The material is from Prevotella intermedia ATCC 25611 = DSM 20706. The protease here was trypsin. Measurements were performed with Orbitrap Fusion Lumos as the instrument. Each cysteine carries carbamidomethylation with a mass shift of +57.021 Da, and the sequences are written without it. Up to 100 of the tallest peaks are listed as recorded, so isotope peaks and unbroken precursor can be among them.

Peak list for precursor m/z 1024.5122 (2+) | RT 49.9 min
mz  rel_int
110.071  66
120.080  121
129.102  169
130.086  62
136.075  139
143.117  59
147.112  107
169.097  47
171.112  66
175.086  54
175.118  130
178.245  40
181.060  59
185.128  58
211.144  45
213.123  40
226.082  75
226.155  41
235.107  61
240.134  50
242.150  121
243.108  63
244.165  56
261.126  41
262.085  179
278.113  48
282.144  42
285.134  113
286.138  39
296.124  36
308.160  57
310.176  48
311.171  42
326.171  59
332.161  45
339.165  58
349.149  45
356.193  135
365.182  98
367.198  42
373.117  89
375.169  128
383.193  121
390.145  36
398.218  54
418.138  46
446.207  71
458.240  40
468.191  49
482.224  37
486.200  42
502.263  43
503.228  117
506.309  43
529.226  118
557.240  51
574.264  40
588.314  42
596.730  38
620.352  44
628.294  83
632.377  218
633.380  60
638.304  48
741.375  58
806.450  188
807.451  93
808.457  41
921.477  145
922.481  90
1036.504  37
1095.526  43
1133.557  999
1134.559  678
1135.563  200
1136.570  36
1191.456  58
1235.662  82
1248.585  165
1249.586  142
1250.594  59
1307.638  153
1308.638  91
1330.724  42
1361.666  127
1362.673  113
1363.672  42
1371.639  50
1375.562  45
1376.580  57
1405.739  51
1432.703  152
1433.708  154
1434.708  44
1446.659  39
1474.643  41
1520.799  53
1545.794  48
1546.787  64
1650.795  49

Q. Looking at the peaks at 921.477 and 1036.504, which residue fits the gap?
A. Taking the difference yields 115.027, in agreement with aspartate (D), residue mass 115.027.

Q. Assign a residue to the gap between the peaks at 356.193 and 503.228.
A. The residue mass of methionine (M) with oxidation is 147.035, which matches the gap of 147.035.

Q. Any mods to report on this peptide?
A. Yes. Present: oxidation on M4.

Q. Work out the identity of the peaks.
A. 175.12 (y1+) | 506.31 (y4+) | 620.35 (y5+) | 806.45 (y7+) | 921.48 (y8+) | 1036.50 (y9+) | 1133.56 (y10+) | 1248.59 (y11+) | 1361.67 (y12+) | 1432.70 (y13+) | 1545.79 (y14+) | 242.15 (b2+) | 356.19 (b3+) | 503.23 (b4+) | 339.17 (b3-NH3+) | 486.20 (b4-NH3+) | 326.17 (internal LDP) | 332.16 (internal M[Oxidation]LA) | 375.17 (internal NM[Oxidation]L) | 390.15 (internal QNM[Oxidation]) | 446.21 (internal NM[Oxidation]LA) | 120.08 (F immonium) | 807.45 (y7+ iso1) | 808.46 (y7+ iso2) | 922.48 (y8+ iso1) | 1134.56 (y10+ iso1) | 1135.56 (y10+ iso2) | 1136.57 (y10+ iso3) | 1249.59 (y11+ iso1) | 1250.59 (y11+ iso2) | 1362.67 (y12+ iso1) | 1363.67 (y12+ iso2) | 1433.71 (y13+ iso1) | 1434.71 (y13+ iso2) | 1546.79 (y14+ iso1)

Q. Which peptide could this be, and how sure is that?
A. IQNM[Oxidation]LALDPDDSVNAFLR (0.99)

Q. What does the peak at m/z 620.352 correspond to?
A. The peak at m/z 620.352 comes from y5+, that is, the last 5 residues (NAFLR), charge 1+.